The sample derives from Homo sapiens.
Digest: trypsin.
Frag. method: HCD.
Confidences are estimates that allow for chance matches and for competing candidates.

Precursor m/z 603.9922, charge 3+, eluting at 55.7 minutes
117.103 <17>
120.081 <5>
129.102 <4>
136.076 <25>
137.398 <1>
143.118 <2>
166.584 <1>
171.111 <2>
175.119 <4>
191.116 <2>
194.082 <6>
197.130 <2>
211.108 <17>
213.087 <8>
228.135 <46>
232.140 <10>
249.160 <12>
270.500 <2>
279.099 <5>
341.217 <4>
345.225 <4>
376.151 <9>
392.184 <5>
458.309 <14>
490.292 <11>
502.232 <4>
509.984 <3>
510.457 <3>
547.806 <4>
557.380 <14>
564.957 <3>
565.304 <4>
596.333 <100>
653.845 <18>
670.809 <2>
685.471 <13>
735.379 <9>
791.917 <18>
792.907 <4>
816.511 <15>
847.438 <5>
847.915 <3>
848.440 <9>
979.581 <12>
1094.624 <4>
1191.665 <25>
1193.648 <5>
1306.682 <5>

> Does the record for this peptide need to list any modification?
No, there is none to report.

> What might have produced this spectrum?
VQLYDPDYMKVILGR
Probability: 99%
Not ruled out: -

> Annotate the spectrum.
  175.12 y1 +R
  232.14 y2 +G
  345.23 y3 +L
  458.31 y4 +I
  557.38 y5 +V
  685.47 y6 +K
  816.51 y7 +M
  979.58 y8 +Y
  490.29 y8^2+
  547.81 y9^2+ +D
  1191.67 y10 +P
  596.33 y10^2+
  1306.68 y11 +D
  653.85 y11^2+
  735.38 y12^2+ +Y
  791.92 y13^2+ +L
  228.14 b2 +VQ
  341.22 b3 +L
  847.44 y14-NH3^2+
  211.11 b2-NH3
  143.12 int(LG-CO)
  171.11 int(LG)
  213.09 int(DP)
  279.10 int(YD)
  376.15 int(YDP)
  392.18 int(LYD)
  136.08 imm. Y

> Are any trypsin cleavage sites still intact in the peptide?
Yes, 1: after K10.

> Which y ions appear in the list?
y1, y2, y3, y4, y5, y6, y7, y8, y9, y10, y11, y12 and y13.

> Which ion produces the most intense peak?
The annotation at m/z 596.333 is y10^2+, which stands for the last 10 residues (PDYMKVILGR), charge 2+.

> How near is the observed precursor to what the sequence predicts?
Calculated m/z 603.9904 implies an error of +2.9 ppm.